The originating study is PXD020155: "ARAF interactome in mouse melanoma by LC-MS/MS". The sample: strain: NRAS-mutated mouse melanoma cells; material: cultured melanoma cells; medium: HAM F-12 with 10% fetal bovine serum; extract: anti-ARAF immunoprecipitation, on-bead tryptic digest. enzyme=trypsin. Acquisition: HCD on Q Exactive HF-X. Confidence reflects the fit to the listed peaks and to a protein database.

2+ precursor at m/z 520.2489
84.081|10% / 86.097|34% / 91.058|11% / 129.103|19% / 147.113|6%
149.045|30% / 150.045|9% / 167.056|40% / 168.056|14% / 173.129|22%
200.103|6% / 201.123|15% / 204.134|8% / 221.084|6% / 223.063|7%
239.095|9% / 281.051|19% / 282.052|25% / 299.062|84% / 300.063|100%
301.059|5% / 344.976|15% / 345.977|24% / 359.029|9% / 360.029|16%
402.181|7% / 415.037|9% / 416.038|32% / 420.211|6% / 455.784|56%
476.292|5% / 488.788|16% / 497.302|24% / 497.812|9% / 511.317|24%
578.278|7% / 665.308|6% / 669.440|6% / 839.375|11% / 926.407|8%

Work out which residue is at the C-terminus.
Lysine, symbol K.

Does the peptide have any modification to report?
No.

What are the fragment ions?
- 86.097: imm. L/I
- 173.129: a2
- 129.103: y1-H2O
- 201.123: b2
- 839.375: y9
- 84.081: imm. K-NH3
- 204.134: y2
- 926.407: y10
- 578.278: y6
- 665.308: y7
- 420.211: y4
- 147.113: y1

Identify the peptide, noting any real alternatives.
LSSSSSATDGK [firm]